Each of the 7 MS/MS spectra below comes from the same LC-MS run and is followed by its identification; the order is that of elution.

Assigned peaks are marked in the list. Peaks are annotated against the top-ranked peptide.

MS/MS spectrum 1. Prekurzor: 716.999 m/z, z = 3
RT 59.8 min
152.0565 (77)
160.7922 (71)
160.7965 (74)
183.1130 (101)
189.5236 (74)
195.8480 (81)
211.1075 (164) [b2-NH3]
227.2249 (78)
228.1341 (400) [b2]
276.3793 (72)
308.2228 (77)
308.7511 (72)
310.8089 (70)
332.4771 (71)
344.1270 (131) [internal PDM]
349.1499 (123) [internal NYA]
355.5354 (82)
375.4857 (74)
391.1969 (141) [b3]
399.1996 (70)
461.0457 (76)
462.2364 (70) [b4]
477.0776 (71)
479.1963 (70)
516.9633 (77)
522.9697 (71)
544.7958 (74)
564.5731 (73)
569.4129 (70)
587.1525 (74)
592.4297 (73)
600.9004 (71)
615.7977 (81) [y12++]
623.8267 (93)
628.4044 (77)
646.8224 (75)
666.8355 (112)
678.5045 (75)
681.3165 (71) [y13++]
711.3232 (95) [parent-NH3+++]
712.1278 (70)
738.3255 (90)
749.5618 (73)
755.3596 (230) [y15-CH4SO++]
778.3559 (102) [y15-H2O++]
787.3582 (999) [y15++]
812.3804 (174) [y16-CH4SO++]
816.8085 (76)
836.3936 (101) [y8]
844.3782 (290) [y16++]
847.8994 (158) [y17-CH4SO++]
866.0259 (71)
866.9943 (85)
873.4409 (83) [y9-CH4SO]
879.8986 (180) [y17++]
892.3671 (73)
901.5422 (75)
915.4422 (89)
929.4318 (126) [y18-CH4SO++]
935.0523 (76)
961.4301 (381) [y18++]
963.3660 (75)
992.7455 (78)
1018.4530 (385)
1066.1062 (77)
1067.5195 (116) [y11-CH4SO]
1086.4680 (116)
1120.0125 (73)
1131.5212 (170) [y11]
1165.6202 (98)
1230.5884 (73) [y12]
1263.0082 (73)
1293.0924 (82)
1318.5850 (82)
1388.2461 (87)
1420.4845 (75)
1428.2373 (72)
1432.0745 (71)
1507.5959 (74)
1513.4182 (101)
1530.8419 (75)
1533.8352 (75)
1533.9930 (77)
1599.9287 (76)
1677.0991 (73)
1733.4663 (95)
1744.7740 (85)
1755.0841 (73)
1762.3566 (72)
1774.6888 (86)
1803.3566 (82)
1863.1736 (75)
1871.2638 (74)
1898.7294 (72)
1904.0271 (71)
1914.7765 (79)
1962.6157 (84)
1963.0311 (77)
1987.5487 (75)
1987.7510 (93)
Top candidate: INYANPDMVGHTGDM[Oxidation]AATVR - high
Modifications: oxidation on M15 | Molecular formula: C89H141N27O31S2

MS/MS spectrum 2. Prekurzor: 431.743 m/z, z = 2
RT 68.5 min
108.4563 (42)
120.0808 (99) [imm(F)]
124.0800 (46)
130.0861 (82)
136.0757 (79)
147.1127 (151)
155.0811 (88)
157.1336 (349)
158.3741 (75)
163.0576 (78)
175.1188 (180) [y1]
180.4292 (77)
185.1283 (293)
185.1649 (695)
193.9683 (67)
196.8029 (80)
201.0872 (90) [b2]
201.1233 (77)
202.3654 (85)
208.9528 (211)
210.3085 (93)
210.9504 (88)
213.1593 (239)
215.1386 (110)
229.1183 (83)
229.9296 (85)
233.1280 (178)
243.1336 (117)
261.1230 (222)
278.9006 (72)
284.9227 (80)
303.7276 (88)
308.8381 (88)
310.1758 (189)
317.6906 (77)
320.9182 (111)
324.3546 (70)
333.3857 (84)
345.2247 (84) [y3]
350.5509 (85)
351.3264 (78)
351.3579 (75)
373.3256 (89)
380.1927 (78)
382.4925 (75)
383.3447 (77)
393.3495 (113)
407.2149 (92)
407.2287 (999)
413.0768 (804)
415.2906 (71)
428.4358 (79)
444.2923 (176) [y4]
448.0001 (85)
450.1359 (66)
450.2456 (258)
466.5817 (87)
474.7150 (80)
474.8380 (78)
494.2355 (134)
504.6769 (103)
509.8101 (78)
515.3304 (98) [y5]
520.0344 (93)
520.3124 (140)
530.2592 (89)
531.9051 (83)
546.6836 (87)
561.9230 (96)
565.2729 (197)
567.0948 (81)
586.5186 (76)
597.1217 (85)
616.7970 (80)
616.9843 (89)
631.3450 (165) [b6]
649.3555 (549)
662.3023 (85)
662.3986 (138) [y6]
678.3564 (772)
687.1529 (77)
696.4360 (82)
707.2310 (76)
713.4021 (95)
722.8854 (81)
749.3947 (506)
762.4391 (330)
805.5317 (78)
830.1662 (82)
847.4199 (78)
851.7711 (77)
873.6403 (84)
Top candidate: AEFAVLGR - high
Modifications: none | Molecular formula: C39H63N11O11

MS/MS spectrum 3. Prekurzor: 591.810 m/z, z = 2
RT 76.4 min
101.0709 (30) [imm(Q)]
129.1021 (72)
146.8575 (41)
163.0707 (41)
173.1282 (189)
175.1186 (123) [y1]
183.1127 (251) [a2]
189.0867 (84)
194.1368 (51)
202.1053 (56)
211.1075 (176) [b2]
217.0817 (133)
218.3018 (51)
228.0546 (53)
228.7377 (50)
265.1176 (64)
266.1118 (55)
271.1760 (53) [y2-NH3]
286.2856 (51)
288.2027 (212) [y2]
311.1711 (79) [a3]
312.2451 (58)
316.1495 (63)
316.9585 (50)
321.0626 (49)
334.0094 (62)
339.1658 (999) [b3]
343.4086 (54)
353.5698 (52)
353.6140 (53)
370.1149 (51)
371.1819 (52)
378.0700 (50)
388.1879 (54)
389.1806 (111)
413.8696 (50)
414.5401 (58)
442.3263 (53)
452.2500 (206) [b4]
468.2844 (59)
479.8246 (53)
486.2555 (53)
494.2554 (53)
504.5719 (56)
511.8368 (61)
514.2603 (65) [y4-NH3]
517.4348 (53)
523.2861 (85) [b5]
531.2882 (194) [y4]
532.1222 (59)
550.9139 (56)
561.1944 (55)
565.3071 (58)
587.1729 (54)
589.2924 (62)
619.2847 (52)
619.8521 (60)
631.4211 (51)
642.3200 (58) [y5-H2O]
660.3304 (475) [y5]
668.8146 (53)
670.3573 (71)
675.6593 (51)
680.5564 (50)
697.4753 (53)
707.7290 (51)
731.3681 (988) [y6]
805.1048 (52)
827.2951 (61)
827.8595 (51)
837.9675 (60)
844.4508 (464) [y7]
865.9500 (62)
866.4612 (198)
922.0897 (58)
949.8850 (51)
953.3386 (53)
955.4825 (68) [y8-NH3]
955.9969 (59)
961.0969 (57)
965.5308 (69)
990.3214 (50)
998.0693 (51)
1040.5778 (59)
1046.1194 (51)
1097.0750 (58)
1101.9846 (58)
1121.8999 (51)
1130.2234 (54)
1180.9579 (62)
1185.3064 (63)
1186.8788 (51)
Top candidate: [Gln->pyro-Glu]-QVQLAENEIR - very high
Modifications: cyclisation to pyroglutamate on the N-terminus | Molecular formula: C50H83N15O18 | Protein: Serine/threonine-protein phosphatase (CHLRE_06g292550v5, Q9XGU3) | Protein positions: 24-33

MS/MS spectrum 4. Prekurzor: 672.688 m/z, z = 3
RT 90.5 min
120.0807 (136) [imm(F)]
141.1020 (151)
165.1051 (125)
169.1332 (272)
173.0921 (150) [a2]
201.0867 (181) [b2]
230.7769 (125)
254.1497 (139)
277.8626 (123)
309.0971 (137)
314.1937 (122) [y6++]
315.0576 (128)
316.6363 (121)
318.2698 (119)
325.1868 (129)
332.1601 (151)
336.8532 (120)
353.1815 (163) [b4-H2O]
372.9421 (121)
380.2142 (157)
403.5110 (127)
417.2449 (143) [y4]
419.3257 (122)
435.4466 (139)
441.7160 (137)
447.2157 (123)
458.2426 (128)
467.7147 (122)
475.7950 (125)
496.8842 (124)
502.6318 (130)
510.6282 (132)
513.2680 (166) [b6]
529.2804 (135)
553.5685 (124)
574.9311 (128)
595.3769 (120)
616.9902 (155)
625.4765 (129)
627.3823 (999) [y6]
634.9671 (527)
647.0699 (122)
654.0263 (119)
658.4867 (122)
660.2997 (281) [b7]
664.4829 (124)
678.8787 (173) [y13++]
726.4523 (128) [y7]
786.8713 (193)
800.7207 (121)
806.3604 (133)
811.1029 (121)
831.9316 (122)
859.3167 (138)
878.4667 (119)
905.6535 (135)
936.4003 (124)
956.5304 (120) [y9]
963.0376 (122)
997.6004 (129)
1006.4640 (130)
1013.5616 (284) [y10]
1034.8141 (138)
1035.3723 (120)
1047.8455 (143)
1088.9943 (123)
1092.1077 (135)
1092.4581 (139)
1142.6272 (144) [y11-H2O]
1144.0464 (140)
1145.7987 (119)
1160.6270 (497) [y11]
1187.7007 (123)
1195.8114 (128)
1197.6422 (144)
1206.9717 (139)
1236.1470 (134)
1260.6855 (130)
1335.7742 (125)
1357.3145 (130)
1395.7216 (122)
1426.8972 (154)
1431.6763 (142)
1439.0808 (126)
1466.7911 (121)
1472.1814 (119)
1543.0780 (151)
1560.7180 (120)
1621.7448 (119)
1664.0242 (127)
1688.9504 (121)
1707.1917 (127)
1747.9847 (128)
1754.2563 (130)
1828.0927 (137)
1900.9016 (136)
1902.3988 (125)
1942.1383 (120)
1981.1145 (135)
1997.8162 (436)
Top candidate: EAVAAAM[Oxidation]PVFGTEVPLAQAK - high
Modifications: oxidation on M7 | Molecular formula: C90H146N22O28S | Protein: Alanine--tRNA ligase (CHLRE_02g143200v5, A0A2K3E3Y9) | Protein positions: 864-883

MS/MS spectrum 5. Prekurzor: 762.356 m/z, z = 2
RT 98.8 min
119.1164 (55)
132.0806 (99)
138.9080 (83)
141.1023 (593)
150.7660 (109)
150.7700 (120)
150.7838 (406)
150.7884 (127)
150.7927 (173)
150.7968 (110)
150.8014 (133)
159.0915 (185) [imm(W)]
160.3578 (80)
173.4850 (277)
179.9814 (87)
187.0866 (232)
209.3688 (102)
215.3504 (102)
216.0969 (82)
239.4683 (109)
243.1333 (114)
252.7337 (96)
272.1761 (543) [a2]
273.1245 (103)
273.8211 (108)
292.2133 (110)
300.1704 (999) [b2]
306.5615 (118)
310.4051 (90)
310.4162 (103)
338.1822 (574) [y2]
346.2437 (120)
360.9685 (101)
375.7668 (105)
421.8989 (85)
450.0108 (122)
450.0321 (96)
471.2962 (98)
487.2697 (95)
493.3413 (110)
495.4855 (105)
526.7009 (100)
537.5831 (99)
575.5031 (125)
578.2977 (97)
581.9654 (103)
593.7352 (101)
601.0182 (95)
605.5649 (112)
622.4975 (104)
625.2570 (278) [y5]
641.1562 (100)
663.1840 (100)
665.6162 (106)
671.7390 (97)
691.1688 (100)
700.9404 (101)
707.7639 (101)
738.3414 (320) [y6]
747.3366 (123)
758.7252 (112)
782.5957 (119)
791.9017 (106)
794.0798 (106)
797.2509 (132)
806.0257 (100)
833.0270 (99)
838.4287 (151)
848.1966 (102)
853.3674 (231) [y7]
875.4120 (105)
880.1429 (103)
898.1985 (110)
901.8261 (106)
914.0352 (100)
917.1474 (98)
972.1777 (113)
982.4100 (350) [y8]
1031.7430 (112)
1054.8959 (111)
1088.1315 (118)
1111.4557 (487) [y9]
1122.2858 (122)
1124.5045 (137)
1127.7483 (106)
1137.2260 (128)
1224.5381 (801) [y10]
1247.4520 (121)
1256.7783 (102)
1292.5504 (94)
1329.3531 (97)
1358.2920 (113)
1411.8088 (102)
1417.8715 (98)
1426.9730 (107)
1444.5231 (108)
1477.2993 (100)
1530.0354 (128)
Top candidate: LWLEEDLGDDYR - very high
Modifications: none | Molecular formula: C68H98N16O24

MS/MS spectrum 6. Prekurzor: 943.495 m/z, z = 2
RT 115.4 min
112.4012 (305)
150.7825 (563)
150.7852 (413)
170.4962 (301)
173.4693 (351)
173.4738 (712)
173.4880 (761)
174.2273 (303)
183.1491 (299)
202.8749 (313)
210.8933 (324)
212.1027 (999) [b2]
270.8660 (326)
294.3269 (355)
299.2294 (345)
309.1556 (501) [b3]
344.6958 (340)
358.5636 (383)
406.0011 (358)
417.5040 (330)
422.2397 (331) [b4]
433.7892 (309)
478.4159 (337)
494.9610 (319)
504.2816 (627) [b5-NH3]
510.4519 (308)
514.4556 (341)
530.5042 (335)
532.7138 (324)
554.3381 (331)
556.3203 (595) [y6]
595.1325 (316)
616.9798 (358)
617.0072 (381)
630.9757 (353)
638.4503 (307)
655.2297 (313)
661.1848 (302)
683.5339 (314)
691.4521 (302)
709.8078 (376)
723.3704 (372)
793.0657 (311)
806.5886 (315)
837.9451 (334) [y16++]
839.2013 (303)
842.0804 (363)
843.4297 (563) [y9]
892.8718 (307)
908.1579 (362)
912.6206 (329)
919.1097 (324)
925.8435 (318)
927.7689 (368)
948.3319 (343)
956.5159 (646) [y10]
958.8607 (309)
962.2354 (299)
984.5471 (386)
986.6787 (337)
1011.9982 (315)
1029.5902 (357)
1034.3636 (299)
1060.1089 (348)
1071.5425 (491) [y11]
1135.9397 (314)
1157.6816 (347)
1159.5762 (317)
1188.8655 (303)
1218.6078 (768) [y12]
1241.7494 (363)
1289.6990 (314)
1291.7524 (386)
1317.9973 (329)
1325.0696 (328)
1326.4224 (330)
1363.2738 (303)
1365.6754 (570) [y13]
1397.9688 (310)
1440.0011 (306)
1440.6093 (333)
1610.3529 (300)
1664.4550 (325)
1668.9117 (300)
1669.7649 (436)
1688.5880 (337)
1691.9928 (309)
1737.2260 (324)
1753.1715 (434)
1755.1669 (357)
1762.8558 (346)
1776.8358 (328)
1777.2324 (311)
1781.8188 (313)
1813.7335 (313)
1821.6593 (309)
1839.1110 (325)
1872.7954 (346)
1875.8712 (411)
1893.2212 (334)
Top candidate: PNPIVFFDITADGAPVGR - very high
Modifications: none | Molecular formula: C87H132N22O25

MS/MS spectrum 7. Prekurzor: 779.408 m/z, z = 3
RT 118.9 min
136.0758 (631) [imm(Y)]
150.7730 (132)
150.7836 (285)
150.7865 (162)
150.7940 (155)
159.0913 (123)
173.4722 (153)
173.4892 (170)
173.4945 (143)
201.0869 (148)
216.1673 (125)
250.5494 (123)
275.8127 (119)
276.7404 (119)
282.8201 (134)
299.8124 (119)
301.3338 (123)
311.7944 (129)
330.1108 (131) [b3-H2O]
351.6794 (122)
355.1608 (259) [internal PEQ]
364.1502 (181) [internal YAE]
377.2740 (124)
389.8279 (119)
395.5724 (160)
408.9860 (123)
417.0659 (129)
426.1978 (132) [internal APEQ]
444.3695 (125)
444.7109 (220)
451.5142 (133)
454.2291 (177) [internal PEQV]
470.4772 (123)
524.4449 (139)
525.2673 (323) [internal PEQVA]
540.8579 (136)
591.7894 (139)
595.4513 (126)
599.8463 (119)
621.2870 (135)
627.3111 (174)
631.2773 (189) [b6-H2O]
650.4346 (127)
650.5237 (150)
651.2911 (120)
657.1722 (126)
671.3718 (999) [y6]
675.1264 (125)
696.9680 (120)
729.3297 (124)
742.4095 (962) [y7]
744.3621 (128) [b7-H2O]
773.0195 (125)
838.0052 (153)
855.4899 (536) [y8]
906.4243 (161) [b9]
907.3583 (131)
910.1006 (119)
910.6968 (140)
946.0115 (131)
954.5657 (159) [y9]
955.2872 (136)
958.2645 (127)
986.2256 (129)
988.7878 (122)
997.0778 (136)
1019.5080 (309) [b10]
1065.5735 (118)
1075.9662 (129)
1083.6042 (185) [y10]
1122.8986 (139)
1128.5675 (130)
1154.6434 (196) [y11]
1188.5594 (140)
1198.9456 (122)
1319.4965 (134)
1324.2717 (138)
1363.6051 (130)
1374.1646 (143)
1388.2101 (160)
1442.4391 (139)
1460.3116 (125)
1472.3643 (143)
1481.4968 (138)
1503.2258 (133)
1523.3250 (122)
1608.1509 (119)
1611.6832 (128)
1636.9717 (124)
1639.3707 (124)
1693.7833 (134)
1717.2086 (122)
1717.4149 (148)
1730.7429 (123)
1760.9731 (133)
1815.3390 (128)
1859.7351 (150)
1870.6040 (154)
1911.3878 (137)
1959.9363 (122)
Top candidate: EM[Oxidation]ASTLLSGLYAEVIAPEQVAK - high
Modifications: oxidation on M2 | Molecular formula: C103H170N24O35S | Protein: MI domain-containing protein (CHLRE_09g415800v5, A0A2K3DG12) | Protein positions: 175-196

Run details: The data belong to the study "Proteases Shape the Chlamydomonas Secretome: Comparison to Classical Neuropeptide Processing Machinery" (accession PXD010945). The material is from Chlamydomonas reinhardtii. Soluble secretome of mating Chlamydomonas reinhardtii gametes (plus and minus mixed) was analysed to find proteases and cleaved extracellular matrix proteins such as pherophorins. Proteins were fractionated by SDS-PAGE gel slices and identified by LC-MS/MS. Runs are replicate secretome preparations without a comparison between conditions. Sample details: material: soluble secretome of mating gametes; extract: SDS-PAGE gel slice, tryptic digest. The peptides result from digestion with trypsin. MS used: Orbitrap Fusion.